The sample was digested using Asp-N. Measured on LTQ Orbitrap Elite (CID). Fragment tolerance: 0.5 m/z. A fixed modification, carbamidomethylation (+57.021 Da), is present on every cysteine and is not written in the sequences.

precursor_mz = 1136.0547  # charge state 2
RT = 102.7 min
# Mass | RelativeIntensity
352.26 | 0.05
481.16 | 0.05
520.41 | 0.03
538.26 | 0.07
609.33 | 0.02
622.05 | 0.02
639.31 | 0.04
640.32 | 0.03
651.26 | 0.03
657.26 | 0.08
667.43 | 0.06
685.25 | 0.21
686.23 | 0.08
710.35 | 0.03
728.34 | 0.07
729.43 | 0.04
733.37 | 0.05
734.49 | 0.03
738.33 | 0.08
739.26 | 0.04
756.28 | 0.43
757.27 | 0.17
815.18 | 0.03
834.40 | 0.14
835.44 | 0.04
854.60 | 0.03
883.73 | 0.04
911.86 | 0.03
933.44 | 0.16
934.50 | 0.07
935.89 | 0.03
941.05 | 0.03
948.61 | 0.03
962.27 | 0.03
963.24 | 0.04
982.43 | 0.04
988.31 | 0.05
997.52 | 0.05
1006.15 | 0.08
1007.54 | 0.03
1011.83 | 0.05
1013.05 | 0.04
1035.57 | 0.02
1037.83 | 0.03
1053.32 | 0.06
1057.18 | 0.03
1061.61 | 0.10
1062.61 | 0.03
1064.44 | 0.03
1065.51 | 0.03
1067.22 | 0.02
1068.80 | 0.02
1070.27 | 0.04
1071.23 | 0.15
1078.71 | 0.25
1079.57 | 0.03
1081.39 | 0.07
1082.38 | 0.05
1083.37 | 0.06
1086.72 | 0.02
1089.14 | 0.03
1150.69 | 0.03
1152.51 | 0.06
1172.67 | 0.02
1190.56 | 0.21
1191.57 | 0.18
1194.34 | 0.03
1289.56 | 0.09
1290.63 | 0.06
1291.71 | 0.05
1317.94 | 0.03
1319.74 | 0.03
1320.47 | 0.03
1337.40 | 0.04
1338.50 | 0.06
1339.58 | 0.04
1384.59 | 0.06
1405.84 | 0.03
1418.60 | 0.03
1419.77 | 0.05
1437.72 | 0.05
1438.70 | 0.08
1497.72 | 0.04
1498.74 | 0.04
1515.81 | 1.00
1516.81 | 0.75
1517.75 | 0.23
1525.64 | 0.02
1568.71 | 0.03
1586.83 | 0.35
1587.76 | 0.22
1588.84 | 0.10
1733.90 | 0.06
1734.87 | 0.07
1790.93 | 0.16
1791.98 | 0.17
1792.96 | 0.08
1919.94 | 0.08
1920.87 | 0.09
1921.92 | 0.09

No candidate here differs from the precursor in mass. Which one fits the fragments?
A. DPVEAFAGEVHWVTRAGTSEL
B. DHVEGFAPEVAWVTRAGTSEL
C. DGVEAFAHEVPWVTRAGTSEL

B fits best.

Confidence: very high
What each peak is:
- 352.26: b3
- 481.16: b4
- 538.26: b5
- 657.26: a6
- 685.25: b6
- 686.23: b6 M+1
- 728.34: a7
- 733.37: y7
- 734.49: y7 M+1
- 738.33: b7-H2O
- 756.28: b7
- 757.27: b7 M+1
- 834.40: y8
- 933.44: y9
- 934.50: y9 M+1
- 982.43: b9
- 1006.15: b19++
- 1061.61: b20-H2O++
- 1078.71: y20++
- 1081.39: b10
- 1082.38: b10 M+1
- 1152.51: b11
- 1190.56: y11
- 1191.57: y11 M+1
- 1289.56: y12
- 1290.63: y12 M+1
- 1320.47: b12-H2O
- 1338.50: b12
- 1339.58: b12 M+1
- 1418.60: y13
- 1437.72: b13
- 1497.72: y14-H2O
- 1515.81: y14
- 1516.81: y14 M+1
- 1568.71: y15-H2O
- 1586.83: y15
- 1587.76: y15 M+1
- 1733.90: y16
- 1734.87: y16 M+1
- 1790.93: y17
- 1791.98: y17 M+1
- 1919.94: y18
- 1920.87: y18 M+1